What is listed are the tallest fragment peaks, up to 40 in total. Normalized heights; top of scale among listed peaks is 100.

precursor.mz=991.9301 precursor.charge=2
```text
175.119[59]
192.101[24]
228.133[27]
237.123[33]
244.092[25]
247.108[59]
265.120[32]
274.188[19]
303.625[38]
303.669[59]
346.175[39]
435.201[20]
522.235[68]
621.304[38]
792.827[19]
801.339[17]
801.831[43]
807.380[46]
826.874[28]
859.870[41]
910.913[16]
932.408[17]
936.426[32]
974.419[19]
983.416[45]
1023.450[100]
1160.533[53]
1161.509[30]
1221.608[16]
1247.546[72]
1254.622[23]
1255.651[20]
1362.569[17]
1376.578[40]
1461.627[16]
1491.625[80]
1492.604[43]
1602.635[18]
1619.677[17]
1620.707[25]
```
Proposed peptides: none found

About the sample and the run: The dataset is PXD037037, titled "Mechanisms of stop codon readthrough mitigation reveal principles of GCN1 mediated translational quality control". Organisms in this study: Caenorhabditis elegans and Homo sapiens. Protein digestion was performed with trypsin. Mass spectrometer: Q Exactive HF. Fragmentation method: HCD.